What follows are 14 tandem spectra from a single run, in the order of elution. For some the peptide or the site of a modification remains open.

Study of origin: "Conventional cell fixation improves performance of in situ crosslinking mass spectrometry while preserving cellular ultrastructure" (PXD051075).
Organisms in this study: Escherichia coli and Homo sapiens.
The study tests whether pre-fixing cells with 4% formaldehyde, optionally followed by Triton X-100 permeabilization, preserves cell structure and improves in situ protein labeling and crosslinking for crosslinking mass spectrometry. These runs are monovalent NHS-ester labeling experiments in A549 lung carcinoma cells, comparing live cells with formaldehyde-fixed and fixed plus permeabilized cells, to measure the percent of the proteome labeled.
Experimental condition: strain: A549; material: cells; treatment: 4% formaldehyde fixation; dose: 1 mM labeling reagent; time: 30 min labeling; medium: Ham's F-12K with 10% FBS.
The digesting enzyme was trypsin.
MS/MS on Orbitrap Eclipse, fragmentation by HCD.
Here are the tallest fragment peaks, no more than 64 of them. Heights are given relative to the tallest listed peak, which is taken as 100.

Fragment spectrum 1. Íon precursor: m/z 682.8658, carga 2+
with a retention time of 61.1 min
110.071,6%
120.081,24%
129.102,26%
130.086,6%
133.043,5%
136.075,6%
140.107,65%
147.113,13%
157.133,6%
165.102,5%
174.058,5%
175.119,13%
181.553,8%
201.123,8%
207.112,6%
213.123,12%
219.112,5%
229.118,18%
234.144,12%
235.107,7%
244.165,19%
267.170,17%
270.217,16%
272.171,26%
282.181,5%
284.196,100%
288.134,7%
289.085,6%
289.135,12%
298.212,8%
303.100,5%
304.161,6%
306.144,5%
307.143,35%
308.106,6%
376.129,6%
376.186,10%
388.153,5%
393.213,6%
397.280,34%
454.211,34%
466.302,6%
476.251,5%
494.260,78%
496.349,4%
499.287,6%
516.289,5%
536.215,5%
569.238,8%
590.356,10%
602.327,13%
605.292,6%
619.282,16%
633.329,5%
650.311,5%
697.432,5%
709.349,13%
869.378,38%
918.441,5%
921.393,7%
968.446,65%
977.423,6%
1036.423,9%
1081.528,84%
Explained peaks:
147.113 → y1
234.144 → y2
494.260 → y4
709.349 → y6
869.378 → y7
968.446 → y8
1081.528 → y9
633.329 → y10 2+
284.196 → b2
397.280 → b3
496.349 → b4
129.102 → y1-H2O
130.086 → y1-NH3
476.251 → y4-H2O
605.292 → y5-NH3
267.170 → b2-NH3
270.217 → int K[Propionyl]I-CO
298.212 → int K[Propionyl]I
376.129 → int C[Carbamidomethyl]SQ
133.043 → imm(C(cam))
136.075 → imm(Y)
Candidate: VK[Propionyl]IVC[Carbamidomethyl]SQPYSK
Confidence: 90%
PTMs: propionylation on K2 and carbamidomethylation on C5
Bond coverage: 8 of 10
Neutral mass: 1363.717 Da

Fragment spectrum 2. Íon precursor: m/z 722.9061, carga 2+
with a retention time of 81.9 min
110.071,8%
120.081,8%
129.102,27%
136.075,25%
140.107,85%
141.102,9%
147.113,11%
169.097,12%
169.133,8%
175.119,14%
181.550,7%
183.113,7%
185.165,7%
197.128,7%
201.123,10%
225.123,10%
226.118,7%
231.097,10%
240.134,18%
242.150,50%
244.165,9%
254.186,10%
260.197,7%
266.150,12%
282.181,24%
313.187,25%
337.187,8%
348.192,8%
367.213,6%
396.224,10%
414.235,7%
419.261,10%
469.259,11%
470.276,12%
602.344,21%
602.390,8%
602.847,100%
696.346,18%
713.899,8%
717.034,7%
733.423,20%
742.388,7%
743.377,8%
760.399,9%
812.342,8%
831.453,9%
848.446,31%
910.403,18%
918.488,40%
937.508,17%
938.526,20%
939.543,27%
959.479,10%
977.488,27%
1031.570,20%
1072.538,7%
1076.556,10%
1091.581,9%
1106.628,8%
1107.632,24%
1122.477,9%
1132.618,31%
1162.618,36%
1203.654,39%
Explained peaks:
147.113 → y1
260.197 → y2
602.390 → y6
831.453 → y8
918.488 → y9
1031.570 → y10
1132.618 → y11
1203.654 → y12
242.150 → b2
313.187 → b3
414.235 → b4
129.102 → y1-H2O
225.123 → b2-NH3
396.224 → b4-H2O
713.899 → prec-H2O 2+
Candidate: GK[Propionyl]ATISNDGATILK
Confidence: 90%
PTMs: propionylation on K2
Bond coverage: 8 of 13
Neutral mass: 1443.798 Da

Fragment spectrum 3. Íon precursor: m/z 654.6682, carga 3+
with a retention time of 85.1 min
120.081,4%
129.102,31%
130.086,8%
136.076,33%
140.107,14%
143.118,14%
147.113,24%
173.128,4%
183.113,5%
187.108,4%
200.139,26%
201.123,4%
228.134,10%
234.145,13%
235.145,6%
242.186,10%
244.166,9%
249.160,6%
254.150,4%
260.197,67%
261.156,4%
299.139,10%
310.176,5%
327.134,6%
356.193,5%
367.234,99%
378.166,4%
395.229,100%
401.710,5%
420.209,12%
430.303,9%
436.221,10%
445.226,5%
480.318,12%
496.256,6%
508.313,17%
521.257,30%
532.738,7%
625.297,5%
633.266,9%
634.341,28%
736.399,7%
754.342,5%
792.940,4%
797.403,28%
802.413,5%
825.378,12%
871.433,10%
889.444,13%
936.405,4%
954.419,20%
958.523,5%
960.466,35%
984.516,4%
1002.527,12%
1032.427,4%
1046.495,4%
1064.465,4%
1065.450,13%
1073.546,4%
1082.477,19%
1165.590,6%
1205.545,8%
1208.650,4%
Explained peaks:
147.113 → y1
234.145 → y2
420.209 → y4
521.257 → y5
634.341 → y6
797.403 → y7
960.466 → y8
1073.546 → y9
802.413 → b6
401.710 → b6 2+
889.444 → b7
445.226 → b7 2+
1002.527 → b8
1165.590 → b9
129.102 → y1-H2O
130.086 → y1-NH3
871.433 → b7-H2O
436.221 → b7-H2O 2+
984.516 → b8-H2O
136.076 → imm(Y)
Candidate: MKETQK[Propionyl]SIYYITGESK
Confidence: 85%
PTMs: propionylation on K6
Bond coverage: 9 of 15
Neutral mass: 1960.983 Da

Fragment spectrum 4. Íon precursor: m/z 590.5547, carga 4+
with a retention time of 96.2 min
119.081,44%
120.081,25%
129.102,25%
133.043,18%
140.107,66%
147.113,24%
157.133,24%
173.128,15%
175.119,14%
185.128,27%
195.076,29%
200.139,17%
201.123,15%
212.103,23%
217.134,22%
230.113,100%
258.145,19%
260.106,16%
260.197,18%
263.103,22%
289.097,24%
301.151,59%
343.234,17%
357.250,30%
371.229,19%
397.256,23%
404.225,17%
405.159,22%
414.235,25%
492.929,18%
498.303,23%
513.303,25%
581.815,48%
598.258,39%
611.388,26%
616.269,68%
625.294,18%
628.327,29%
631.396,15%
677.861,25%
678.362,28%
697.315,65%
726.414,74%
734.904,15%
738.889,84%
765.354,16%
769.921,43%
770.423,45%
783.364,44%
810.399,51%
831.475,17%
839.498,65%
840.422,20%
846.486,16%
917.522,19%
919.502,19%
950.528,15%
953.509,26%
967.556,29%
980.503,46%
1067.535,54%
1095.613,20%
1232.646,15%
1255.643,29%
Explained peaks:
147.113 → y1
260.197 → y2
357.250 → y3
831.475 → y7
1232.646 → y10
738.889 → y12 2+
492.929 → y12 3+
678.362 → y17 3+
783.364 → b7
625.294 → b16 3+
129.102 → y1-H2O
765.354 → b7-H2O
120.081 → imm(F)
133.043 → imm(C(cam))
Candidate: HSTGDTK[Propionyl]VPFC[Carbamidomethyl]LQSC[Carbamidomethyl]VKPLK selected as M+1
Confidence: 90%
PTMs: propionylation on K7, carbamidomethylation on C11 and carbamidomethylation on C15
Bond coverage: 9 of 19
Neutral mass: 2358.190 Da (M+1 peak)

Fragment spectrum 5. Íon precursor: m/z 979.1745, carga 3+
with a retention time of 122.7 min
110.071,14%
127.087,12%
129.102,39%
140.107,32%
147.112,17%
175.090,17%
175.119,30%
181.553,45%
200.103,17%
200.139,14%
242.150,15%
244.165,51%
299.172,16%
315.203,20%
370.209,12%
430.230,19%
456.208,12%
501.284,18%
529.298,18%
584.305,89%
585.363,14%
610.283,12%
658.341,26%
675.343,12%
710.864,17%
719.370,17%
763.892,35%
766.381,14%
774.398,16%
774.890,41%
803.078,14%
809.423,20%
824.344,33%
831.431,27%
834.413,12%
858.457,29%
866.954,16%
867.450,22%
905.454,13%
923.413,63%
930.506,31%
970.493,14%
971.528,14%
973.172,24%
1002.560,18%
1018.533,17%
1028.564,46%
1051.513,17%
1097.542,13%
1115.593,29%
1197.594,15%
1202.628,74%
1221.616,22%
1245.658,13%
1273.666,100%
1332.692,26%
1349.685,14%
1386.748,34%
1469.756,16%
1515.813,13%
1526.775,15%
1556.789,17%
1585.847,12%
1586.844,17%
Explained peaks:
147.112 → y1
244.165 → y2
315.203 → y3
430.230 → y4
529.298 → y5
658.341 → y6
858.457 → y8
1028.564 → y10
1115.593 → y11
1202.628 → y12
1273.666 → y13
1386.748 → y14
1585.847 → y16
867.450 → b15 2+
129.102 → y1-H2O
766.381 → b13-H2O 2+
973.172 → prec-H2O 3+
299.172 → int GLQ
370.209 → int GLQA
110.071 → imm(H)
1586.844 → y16 13C
Candidate: KNHEEEVK[Carboxymethyl]GLQAQIASSGLTVEVDAPK
Confidence: 45%
Alternatives: K[Carboxymethyl]NHEEEVKGLQAQIASSGLTVEVDAPK, probability 5%
These differ only in where the modification sits.
Neutral mass: 2934.502 Da

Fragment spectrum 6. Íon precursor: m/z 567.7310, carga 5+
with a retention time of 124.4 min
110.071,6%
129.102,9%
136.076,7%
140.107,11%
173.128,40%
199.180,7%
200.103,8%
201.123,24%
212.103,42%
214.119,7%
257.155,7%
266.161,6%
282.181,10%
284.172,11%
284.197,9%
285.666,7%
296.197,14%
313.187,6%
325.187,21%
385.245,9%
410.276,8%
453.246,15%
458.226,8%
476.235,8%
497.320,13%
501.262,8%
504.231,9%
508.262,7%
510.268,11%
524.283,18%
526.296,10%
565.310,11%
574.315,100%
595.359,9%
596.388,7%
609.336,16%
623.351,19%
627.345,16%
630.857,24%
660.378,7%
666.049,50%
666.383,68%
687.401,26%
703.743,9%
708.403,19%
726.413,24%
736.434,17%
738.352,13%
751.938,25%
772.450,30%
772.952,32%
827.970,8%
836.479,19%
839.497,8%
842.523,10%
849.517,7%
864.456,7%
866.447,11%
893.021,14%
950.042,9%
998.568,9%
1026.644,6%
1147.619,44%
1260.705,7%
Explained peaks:
284.172 → y2
508.262 → y4
738.352 → y6
866.447 → y7
1147.619 → y9
574.315 → y9 2+
1260.705 → y10
630.857 → y10 2+
687.401 → y11 2+
772.450 → y13 2+
836.479 → y14 2+
893.021 → y15 2+
950.042 → y16 2+
998.568 → y17 2+
666.049 → y17 3+
703.743 → y18 3+
201.123 → b2
385.245 → b4
627.345 → b7
726.413 → b8
839.497 → b9
129.102 → y1-H2O
266.161 → y2-H2O
565.310 → y9-H2O 2+
827.970 → y14-NH3 2+
296.197 → b3-H2O
609.336 → b7-H2O
708.403 → b8-H2O
173.128 → a2
200.103 → int AQ
212.103 → int PN
214.119 → int GGV
282.181 → int PK[Propionyl]
284.197 → int AVL
313.187 → int IAQ
325.187 → int LPN
410.276 → int PK[Propionyl]K
453.246 → int PNIQ
524.283 → int PNIQA
623.351 → int PNIQAV
110.071 → imm(H)
666.383 → y17 3+ 13C
772.952 → y13 2+ 13C
Candidate: VTIAQGGVLPNIQAVLLPK[Propionyl]KTESHHK
Confidence: 85%
PTMs: propionylation on K19
Bond coverage: 16 of 25
Neutral mass: 2833.619 Da

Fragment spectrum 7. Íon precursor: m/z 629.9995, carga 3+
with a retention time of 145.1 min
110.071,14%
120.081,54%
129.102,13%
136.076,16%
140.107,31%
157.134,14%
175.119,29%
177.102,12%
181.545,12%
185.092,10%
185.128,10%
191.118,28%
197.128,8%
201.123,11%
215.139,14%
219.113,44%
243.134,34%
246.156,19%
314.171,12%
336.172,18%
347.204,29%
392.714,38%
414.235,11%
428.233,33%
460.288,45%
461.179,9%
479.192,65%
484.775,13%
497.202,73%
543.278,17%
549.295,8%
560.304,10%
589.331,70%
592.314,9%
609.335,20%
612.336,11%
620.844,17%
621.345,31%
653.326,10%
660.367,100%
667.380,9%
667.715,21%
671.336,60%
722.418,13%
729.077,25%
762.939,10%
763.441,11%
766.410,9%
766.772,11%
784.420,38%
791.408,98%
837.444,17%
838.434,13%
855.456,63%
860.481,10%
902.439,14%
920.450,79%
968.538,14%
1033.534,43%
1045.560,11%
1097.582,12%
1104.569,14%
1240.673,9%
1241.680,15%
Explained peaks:
175.119 → y1
246.156 → y2
347.204 → y3
460.288 → y4
589.331 → y5
660.367 → y6
791.408 → y7
920.450 → y8
1033.534 → y9
1104.569 → y10
609.335 → y11 2+
185.128 → b1
414.235 → b3
543.278 → b4
671.336 → b5
336.172 → b5 2+
784.420 → b6
392.714 → b6 2+
855.456 → b7
428.233 → b7 2+
968.538 → b8
484.775 → b8 2+
1097.582 → b9
549.295 → b9 2+
902.439 → y8-H2O
653.326 → b5-H2O
766.410 → b6-H2O
837.444 → b7-H2O
838.434 → b7-NH3
157.134 → a1
197.128 → int LT-H2O
215.139 → int LT
243.134 → int LE
314.171 → int ALE
Candidate: [Propionyl]-KTQEQLALEMAELTAR
Confidence: 85%
PTMs: propionylation on the N-terminus
Bond coverage: 14 of 15
Neutral mass: 1886.977 Da

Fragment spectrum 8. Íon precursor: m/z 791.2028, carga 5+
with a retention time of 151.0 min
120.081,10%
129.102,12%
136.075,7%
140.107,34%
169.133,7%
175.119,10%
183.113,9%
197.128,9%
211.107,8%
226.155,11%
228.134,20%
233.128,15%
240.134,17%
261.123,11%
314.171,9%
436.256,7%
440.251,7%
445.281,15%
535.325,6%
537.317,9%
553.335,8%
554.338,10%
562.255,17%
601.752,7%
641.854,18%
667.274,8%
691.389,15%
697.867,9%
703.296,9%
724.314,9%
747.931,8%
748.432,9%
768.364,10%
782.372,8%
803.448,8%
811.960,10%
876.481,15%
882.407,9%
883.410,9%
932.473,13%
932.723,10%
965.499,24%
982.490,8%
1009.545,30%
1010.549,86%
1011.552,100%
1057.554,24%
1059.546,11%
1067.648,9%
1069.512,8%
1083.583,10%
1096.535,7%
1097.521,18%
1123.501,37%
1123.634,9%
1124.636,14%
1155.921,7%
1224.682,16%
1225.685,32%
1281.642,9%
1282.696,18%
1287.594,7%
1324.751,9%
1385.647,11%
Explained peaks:
1057.554 → y9
1282.696 → y11
641.854 → y11 2+
691.389 → y12 2+
747.931 → y13 2+
811.960 → y14 2+
876.481 → y15 2+
1083.583 → y18 2+
228.134 → b2
129.102 → y1-H2O
803.448 → y14-NH3 2+
211.107 → b2-NH3
136.075 → imm(Y)
748.432 → y13 2+ 13C
Candidate: INPYMSSPC[Carbamidomethyl]HIEMILTEK[Propionyl]EQIVPKPEEEVAQKK
Confidence: 35%
Neutral mass: 3950.978 Da

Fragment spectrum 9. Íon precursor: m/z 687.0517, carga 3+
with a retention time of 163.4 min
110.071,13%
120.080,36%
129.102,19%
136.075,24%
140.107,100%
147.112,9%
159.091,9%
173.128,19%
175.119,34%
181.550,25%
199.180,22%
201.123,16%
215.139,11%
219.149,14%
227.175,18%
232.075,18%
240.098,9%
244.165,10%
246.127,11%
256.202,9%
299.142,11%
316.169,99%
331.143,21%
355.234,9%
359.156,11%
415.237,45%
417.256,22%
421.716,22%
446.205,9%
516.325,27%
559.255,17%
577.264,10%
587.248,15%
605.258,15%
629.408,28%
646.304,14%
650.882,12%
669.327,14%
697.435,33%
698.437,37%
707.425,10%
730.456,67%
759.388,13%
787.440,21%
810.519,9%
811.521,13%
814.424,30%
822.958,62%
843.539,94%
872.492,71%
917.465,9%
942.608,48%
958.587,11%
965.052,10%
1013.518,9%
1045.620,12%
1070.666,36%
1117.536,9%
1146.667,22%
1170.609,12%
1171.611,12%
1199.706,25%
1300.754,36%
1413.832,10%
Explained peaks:
175.119 → y1
417.256 → y3
516.325 → y4
629.408 → y5
730.456 → y6
843.539 → y7
942.608 → y8
1070.666 → y9
1199.706 → y10
1300.754 → y11
650.882 → y11 2+
1413.832 → y12
707.425 → y12 2+
787.440 → y13 2+
822.958 → y14 2+
872.492 → y15 2+
316.169 → b2
415.237 → b3
646.304 → b5
759.388 → b6
1117.536 → b9
299.142 → b2-NH3
421.716 → b7-H2O 2+
215.139 → int IT
232.075 → int AC[Carbamidomethyl]
331.143 → int VAC[Carbamidomethyl]
355.234 → int K[Propionyl]VA
359.156 → int TEQ
446.205 → int AC[Carbamidomethyl]IT
Candidate: MK[Propionyl]VAC[Carbamidomethyl]ITEQVLTLVNKR
Confidence: 90%
PTMs: propionylation on K2 and carbamidomethylation on C5
Bond coverage: 14 of 16
Neutral mass: 2058.133 Da

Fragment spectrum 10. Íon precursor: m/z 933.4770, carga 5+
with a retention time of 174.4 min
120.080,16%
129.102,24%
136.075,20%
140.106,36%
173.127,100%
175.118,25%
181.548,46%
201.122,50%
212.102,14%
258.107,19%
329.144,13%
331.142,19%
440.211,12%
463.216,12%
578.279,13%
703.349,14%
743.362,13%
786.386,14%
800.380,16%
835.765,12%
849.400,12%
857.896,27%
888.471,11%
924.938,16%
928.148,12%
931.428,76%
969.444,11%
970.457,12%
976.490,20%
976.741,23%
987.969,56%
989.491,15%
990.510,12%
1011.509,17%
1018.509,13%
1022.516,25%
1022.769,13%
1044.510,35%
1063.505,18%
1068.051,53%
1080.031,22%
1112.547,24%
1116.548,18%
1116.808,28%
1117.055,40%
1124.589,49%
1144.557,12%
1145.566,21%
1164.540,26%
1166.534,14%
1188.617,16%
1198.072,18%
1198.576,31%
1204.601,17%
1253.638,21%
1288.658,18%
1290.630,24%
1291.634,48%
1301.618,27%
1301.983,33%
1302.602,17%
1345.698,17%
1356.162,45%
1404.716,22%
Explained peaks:
175.118 → y1
786.386 → y6
1164.540 → y9
743.362 → y11 2+
800.380 → y12 2+
857.896 → y13 2+
931.428 → y14 2+
987.969 → y15 2+
1044.510 → y16 2+
1080.031 → y17 2+
1144.557 → y18 2+
201.122 → b2
578.279 → b5
1145.566 → b10
1011.509 → b17 2+
1068.051 → b18 2+
1124.589 → b19 2+
1188.617 → b20 2+
835.765 → b21 3+
1288.658 → b22 2+
173.127 → a2
212.102 → int PN
258.107 → int EQ
329.144 → int QEA
440.211 → int PNLD
120.080 → imm(F)
136.075 → imm(Y)
Candidate: SIVDYKPNLDLLEQQHQLIQEALIFDNK[Propionyl]HTNYTMEHIR
Confidence: 90%
PTMs: propionylation on K28
Bond coverage: 17 of 37
Neutral mass: 4662.349 Da

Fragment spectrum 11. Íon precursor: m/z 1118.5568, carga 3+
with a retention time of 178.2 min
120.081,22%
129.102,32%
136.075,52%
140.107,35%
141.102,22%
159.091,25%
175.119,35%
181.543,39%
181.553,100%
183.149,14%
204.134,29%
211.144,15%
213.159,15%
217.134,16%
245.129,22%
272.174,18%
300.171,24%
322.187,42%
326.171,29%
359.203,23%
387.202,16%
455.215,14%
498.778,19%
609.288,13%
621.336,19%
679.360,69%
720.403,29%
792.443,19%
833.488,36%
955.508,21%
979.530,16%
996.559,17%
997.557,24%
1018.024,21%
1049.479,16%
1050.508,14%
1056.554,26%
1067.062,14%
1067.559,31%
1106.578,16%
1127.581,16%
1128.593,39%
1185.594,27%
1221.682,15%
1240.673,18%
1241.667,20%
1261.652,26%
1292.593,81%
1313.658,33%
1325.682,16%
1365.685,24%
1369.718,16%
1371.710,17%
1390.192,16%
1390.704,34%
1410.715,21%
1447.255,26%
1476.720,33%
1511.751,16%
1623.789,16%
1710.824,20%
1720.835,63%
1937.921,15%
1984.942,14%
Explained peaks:
204.134 → y2
609.288 → y5
1106.578 → y9
1365.685 → y11
322.187 → b2
621.336 → b5
720.403 → b6
833.488 → b7
996.559 → b8
498.778 → b8 2+
1127.581 → b9
1240.673 → b10
1369.718 → b11
129.102 → y1-H2O
979.530 → b8-NH3
326.171 → int PID
455.215 → int EPID
120.081 → imm(F)
136.075 → imm(Y)
997.557 → b8 13C
1128.593 → b9 13C
1241.667 → b10 13C
Candidate: K[Propionyl]HGLEVIYMIEPIDEYC[Carbamidomethyl]VQQLKEFEGK selected as M+2
Confidence: 40%
Neutral mass: 3352.649 Da (M+2 peak)

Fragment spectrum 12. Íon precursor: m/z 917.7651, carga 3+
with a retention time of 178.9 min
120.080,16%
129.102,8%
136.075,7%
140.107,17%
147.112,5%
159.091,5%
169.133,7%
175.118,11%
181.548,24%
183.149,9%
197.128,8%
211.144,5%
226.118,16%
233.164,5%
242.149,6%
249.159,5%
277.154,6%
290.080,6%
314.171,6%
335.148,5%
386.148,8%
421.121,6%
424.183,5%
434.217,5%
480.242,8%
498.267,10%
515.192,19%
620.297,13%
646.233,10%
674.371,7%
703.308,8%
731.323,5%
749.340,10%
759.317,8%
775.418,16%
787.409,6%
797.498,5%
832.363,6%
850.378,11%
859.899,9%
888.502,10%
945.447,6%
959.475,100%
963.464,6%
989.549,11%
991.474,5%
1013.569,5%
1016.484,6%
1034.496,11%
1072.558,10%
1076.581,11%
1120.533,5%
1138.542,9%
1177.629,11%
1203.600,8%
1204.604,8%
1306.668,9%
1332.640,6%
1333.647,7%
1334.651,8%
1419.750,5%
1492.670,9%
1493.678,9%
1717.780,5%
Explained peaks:
175.118 → y1
335.148 → y2
434.217 → y3
620.297 → y4
749.340 → y5
959.475 → y7
480.242 → y7 2+
1072.558 → y8
1203.600 → y9
1332.640 → y10
1492.670 → y11
1717.780 → y13
703.308 → b6
850.378 → b7
963.464 → b8
1034.496 → b9
731.323 → y5-H2O
832.363 → b7-H2O
1016.484 → b9-H2O
183.149 → int IP-CO
211.144 → int IP
226.118 → int PQ
290.080 → int C[Carbamidomethyl]E
386.148 → int PQC[Carbamidomethyl]
421.121 → int C[Carbamidomethyl]EM
515.192 → int PQC[Carbamidomethyl]E
646.233 → int PQC[Carbamidomethyl]EM
759.317 → int PQC[Carbamidomethyl]EMI
120.080 → imm(F)
159.091 → imm(W)
1204.604 → y9 13C
1333.647 → y10 13C
1334.651 → y10 13C2
1493.678 → y11 13C
Candidate: K[Propionyl]C[Carbamidomethyl]GETAFIAPQC[Carbamidomethyl]EMIPIEWVC[Carbamidomethyl]R
Confidence: 65%
Alternatives: [Propionyl]-KC[Carbamidomethyl]GETAFIAPQC[Carbamidomethyl]EMIPIEWVC[Carbamidomethyl]R, probability 15%
These differ only in where the modification sits.
Neutral mass: 2750.273 Da

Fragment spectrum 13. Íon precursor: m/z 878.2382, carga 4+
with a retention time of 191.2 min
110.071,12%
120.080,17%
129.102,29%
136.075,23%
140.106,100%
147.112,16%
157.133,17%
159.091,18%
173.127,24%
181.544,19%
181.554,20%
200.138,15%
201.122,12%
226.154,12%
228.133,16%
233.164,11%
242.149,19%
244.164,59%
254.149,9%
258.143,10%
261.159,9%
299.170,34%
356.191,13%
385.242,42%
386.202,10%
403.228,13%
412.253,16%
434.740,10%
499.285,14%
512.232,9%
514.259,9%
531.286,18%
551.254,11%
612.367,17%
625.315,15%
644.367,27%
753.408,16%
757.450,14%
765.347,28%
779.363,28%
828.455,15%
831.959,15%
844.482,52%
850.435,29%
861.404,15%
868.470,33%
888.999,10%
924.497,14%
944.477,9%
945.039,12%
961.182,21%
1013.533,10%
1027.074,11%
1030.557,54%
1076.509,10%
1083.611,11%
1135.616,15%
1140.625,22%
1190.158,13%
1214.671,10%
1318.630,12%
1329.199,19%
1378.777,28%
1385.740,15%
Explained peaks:
147.112 → y1
244.164 → y2
868.470 → y8
434.740 → y8 2+
1378.777 → y13
831.959 → y15 2+
945.039 → y17 2+
1140.625 → y20 2+
1190.158 → y21 2+
1329.199 → y23 2+
1385.740 → y24 2+
201.122 → b2
385.242 → b3
499.285 → b4
612.367 → b5
924.497 → b15 2+
129.102 → y1-H2O
226.154 → y2-H2O
753.408 → y7-H2O
173.127 → a2
356.191 → int NLQ
412.253 → int LK[Propionyl]N
512.232 → int PGEEV
625.315 → int PGEEVI
110.071 → imm(H)
120.080 → imm(F)
136.075 → imm(Y)
Candidate: SLK[Propionyl]NLQLDYVDLYLIHFPVSVKPGEEVIPK
Confidence: 40%
Neutral mass: 3508.924 Da

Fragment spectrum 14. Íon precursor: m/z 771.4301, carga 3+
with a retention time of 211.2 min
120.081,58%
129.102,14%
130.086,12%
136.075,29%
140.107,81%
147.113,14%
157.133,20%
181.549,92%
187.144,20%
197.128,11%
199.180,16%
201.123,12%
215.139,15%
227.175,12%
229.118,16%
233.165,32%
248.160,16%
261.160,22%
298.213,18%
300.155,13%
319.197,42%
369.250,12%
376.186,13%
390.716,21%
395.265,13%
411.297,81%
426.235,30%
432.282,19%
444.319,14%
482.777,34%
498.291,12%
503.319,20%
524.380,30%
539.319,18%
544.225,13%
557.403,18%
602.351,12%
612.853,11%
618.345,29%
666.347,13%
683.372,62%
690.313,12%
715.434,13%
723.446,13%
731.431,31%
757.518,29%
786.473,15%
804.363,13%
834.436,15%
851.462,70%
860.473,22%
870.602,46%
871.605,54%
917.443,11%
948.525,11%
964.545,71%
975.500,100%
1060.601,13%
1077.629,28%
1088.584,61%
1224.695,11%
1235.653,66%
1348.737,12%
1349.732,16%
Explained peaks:
147.113 → y1
248.160 → y2
319.197 → y3
432.282 → y4
503.319 → y5
618.345 → y6
731.431 → y7
860.473 → y8
975.500 → y9
1088.584 → y10
1235.653 → y11
1348.737 → y12
369.250 → b3
498.291 → b4
683.372 → b6
390.716 → b7 2+
851.462 → b8
426.235 → b8 2+
964.545 → b9
482.777 → b9 2+
1077.629 → b10
539.319 → b10 2+
1224.695 → b11
612.853 → b11 2+
129.102 → y1-H2O
130.086 → y1-NH3
666.347 → b6-NH3
834.436 → b8-NH3
1060.601 → b10-NH3
157.133 → a2
199.180 → int II-CO
201.123 → int ID-CO
227.175 → int II
229.118 → int ID
233.165 → int IF-CO
261.160 → int IF
298.213 → int AII
300.155 → int IDA
376.186 → int FID
395.265 → int PAII
120.081 → imm(F)
1349.732 → y12 13C
Candidate: LAK[Propionyl]ENAPAIIFIDEIDAIATK
Confidence: 40%
Neutral mass: 2311.268 Da